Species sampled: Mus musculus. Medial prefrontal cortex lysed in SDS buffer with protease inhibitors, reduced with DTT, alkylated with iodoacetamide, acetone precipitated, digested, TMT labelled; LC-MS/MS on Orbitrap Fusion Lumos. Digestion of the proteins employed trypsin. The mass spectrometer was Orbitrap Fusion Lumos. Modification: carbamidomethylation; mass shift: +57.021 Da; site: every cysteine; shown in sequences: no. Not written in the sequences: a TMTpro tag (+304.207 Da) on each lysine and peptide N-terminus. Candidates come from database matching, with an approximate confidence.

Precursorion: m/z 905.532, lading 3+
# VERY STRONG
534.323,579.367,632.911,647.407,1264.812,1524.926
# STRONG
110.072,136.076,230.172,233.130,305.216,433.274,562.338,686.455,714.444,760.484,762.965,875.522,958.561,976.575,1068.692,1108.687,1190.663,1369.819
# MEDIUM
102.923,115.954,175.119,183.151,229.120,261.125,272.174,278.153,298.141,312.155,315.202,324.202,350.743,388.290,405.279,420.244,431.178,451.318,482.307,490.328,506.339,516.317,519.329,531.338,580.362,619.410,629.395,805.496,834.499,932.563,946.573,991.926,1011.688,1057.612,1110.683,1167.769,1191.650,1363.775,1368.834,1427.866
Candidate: QTIIDTVDPYPVGKPPLPR
Estimated confidence: 0.99
Chemical formula: C113[13C]14H206N26[15N]4O34 | Intensity explained: 77% | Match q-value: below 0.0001 | From protein: Rap guanine nucleotide exchange factor 2 (Rapgef2, A0A0A6YWG7) | Protein positions: 140-158 | Protein's organism: Mus musculus | Measured neutral mass: 2713.574 Da
Peaks accounted for: Imm-Y (136.076) | y1 (175.119) | int(ID) (229.120) | int(PY-CO) (233.130) | int(PY) (261.125) | y2 (272.174) | cleaved tag (305.216) | int(VDP) (312.155) | a1 (405.279) | int(DTVD) (431.178) | b1 (433.274) | y4 (482.307) | y6++ (506.339) | b2-H2O (516.317) | b2 (534.323) | y5-NH3 (562.338) | y5 (579.367) | a3 (619.410) | b3-H2O (629.395) | y9++ (632.911) | b3 (647.407) | int(PVGK) (686.455) | y10++ (714.444) | b4 (760.484) | y11++ (762.965) | b5 (875.522) | int(PYPVGK) (946.573) | b6-H2O (958.561) | b6 (976.575) | b7-H2O (1057.612) | y7 (1068.692) | y8 (1167.769) | b8 (1190.663) | y9 (1264.812) | y10 (1427.866) | y11 (1524.926)